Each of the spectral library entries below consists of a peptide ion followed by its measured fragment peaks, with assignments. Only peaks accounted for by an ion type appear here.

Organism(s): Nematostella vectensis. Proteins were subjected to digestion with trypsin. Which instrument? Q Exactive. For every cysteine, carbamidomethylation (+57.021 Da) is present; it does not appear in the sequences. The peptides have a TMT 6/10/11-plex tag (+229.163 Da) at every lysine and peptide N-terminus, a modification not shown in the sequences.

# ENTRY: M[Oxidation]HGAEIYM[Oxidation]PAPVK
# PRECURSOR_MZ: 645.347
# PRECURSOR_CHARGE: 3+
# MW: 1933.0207
110.071 7% (immonium H)
136.075 30% (immonium Y)
141.102 10% (PA-CO internal)
169.096 8% (PA internal)
230.169 32% (intact tag)
245.094 6% (M[Oxidation]P internal)
376.274 39% (y1)
475.342 9% (y2)
571.283 10% (b3)
572.394 100% (y3)
642.320 19% (b4)
643.431 8% (y4)
707.364 24% (b5-CH4SO)
740.484 31% (y5)
743.368 9% (a5)
771.362 98% (b5)
820.448 15% (b6-CH4SO)
856.451 23% (a6)
884.446 55% (b6)
983.510 6% (b7-CH4SO)
1019.515 8% (a7)
1047.508 12% (b7)
1130.546 6% (b8-CH4SO)
1194.544 6% (b8)
How sure: almost certain

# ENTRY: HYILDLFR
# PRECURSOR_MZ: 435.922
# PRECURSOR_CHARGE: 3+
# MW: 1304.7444
110.071 2% (immonium H)
112.087 2% (immonium R-NH3)
120.080 13% (immonium F)
136.075 94% (immonium Y)
158.091 8% (y1-NH3)
175.118 28% (y1)
201.122 5% (LD-CO internal)
229.117 8% (LD internal)
230.169 22% (intact tag)
233.164 5% (LF-CO internal)
261.158 2% (LF internal)
305.159 14% (y2-NH3)
322.186 8% (y2)
339.232 22% (a1)
342.200 5% (ILD internal)
367.227 100% (b1)
418.243 4% (y3-NH3)
502.295 12% (a2)
530.290 57% (b2)
533.267 2% (y4-NH3)
550.295 28% (y4)
615.378 21% (a3)
643.373 9% (b3)
663.379 33% (y5)
776.462 5% (y6)
How sure: almost certain

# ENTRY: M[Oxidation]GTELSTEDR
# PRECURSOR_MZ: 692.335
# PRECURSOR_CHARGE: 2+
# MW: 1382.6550
112.087 8% (immonium R-NH3)
158.091 11% (y1-NH3)
175.118 100% (y1)
230.169 35% (intact tag)
273.118 11% (y2-NH3)
290.145 45% (y2)
503.208 5% (y4-NH3)
600.317 26% (b4-CH4SO)
607.267 5% (y5)
664.315 7% (b4)
713.400 15% (b5-CH4SO)
720.350 13% (y6)
800.432 13% (b6-CH4SO)
849.392 15% (y7)
901.478 7% (b7-CH4SO)
950.440 5% (y8)
1007.461 29% (y9)
1030.522 16% (b8-CH4SO)
1145.550 28% (b9-CH4SO)
How sure: almost certain

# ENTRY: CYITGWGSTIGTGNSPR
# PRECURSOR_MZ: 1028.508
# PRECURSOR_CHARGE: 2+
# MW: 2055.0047
175.118 20% (y1)
230.169 100% (intact tag)
255.144 40% (y2-NH3)
272.171 29% (y2)
359.203 10% (y3)
362.204 38% (a1)
390.199 94% (b1)
525.267 34% (a2)
530.265 11% (y5)
553.262 94% (b2)
638.350 20% (a3)
666.345 48% (b3)
688.333 17% (y7)
767.392 26% (b4)
801.419 10% (y8)
824.416 26% (b5)
1046.518 26% (y11)
1232.600 12% (y12)
1289.619 26% (y13)
1390.667 35% (y14)
1503.751 15% (y15)
1666.806 10% (y16)
How sure: almost certain

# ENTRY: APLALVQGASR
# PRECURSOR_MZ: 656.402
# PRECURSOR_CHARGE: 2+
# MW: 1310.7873
101.071 5% (immonium Q)
112.087 6% (immonium R-NH3)
158.092 7% (y1-NH3)
175.119 27% (y1)
183.148 9% (PL-CO internal)
211.143 6% (PL internal)
230.169 87% (intact tag)
245.123 8% (y2-NH3)
273.211 52% (a1)
282.180 10% (PLA internal)
301.206 74% (b1)
395.263 7% (PLAL internal)
494.331 4% (PLALV internal)
501.240 5% (y5-NH3)
511.342 6% (b3)
518.267 5% (y5)
582.379 21% (b4)
617.334 8% (y6)
647.394 6% (parent-H2O 2+)
695.462 27% (b5)
730.418 7% (y7)
794.530 17% (b6)
801.454 14% (y8)
914.539 7% (y9)
922.590 3% (b7)
1011.590 100% (y10)
How sure: almost certain